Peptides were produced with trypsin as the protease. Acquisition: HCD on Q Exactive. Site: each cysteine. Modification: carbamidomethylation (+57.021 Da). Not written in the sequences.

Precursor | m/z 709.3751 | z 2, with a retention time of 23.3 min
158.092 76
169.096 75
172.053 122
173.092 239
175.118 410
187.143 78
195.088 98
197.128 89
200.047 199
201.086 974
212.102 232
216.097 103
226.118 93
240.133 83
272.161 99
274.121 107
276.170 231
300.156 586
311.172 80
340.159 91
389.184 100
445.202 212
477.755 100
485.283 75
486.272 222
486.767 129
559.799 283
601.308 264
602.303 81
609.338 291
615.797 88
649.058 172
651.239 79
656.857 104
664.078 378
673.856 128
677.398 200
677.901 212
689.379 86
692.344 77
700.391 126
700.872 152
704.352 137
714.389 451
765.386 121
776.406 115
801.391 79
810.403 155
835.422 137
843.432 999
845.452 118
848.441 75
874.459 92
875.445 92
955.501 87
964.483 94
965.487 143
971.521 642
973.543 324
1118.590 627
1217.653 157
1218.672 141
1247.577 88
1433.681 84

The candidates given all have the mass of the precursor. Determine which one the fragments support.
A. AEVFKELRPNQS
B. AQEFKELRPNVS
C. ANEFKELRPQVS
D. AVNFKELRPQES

The peptide is AEVFKELRPNQS (A). The counts of b and y ions that match are 16 for A, 2 for B, 2 for C and 2 for D.

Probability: 99%
Matched peaks:
* 173.092 = a2+
* 201.086 = b2+
* 212.102 = int. PN
* 216.097 = y2-H2O+
* 272.161 = a3+
* 276.170 = int. FK
* 300.156 = b3+
* 340.159 = int. PNQ
* 445.202 = y4+
* 477.755 = y8-NH3++
* 486.272 = y8++
* 559.799 = y9++
* 601.308 = y5+
* 609.338 = y10++
* 656.857 = b11++
* 673.856 = y11++
* 700.872 = parent-NH3++
* 704.352 = b6+
* 714.389 = y6+
* 843.432 = y7+
* 971.521 = y8+
* 973.543 = b8+
* 1118.590 = y9+
* 1217.653 = y10+